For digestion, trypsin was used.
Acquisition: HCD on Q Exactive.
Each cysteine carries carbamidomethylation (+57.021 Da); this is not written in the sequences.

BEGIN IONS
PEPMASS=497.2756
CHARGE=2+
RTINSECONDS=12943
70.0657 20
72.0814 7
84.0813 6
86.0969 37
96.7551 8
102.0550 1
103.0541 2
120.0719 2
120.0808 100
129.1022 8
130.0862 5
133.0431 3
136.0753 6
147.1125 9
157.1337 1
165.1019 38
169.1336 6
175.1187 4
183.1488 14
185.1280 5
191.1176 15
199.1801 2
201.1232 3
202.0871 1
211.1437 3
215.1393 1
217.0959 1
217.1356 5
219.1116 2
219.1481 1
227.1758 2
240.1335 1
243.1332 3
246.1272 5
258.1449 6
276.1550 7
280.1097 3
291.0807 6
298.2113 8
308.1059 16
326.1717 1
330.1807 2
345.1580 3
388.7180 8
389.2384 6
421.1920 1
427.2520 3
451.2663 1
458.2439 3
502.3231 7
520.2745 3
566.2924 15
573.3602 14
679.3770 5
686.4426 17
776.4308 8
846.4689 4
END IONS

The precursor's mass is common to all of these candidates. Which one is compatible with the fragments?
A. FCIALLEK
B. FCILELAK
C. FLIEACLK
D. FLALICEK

Choose A, FCIALLEK. In terms of matched b and y ions, the counts are 9 for A, 6 for B, 2 for C and 3 for D.

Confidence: 0.99
Fragment assignments: 84.0813 imm K-NH3, 86.0969 imm L/I, 102.0550 imm E, 120.0808 imm F, 129.1022 y1-H2O+, 130.0862 y1-NH3+, 133.0431 imm C(cam), 147.1125 y1+, 157.1337 int IA-CO, 185.1280 int IA, 199.1801 int LL-CO, 215.1393 int LE-CO, 227.1758 int LL, 243.1332 int LE, 258.1449 y2-H2O+, 276.1550 y2+, 280.1097 a2+, 298.2113 int IAL, 308.1059 b2+, 345.1580 int CIA, 389.2384 y3+, 421.1920 b3+, 427.2520 int ALLE, 458.2439 int CIAL, 502.3231 y4+, 573.3602 y5+, 686.4426 y6+, 846.4689 y7+
Likely co-fragmented peptide: AFPIDLYR (2+), giving 175.1187 y1+, 219.1116 b2+, 451.2663 y3+, 566.2924 y4+, 679.3770 y5+, 776.4308 y6+